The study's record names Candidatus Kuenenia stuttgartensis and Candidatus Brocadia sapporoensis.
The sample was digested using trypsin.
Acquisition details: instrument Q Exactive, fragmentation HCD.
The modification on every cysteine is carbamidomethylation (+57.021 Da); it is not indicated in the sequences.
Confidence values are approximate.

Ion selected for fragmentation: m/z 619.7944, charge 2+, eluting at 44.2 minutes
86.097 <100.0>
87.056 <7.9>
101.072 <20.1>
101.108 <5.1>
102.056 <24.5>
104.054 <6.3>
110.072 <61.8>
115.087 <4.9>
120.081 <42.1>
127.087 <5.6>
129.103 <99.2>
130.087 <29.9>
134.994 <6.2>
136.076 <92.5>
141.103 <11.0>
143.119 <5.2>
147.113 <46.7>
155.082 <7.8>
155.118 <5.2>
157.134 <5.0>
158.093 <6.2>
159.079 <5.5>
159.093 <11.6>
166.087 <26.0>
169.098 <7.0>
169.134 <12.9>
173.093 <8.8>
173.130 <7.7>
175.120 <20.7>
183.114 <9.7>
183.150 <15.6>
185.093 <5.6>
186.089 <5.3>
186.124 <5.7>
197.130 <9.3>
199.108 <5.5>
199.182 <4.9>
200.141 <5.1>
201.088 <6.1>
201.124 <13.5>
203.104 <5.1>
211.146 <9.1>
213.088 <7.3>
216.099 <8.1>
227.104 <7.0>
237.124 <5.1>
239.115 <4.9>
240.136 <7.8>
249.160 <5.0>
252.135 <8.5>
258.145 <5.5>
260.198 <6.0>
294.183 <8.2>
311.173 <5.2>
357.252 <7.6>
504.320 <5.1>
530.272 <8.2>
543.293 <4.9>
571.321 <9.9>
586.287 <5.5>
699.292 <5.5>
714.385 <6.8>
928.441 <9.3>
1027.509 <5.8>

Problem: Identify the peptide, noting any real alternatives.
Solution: VM[Oxidation]DYKEYFK [98%]

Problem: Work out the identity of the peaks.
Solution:
- 129.103: y1-H2O
- 136.076: imm. Y
- 147.113: y1
- 120.081: imm. F
- 130.087: y1-NH3
- 102.056: imm. E
- 183.114: b2-CH4SO
- 294.183: y2
- 714.385: y5
- 104.054: imm. M
- 586.287: y4
- 101.108: imm. K

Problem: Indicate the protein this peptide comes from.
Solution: Hypothetical (Triheme) protein (KsCSTR_28140, Q1Q0T9, Kuenenia stuttgartiensis), residues 185 to 193.

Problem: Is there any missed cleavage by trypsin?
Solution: Yes; the enzyme missed 1, after K5.

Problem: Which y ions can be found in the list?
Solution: y1, y2, y4 and y5.

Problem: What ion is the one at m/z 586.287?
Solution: The peak at m/z 586.287 is the ion y4, which here means the last 4 residues (EYFK), charge 1+.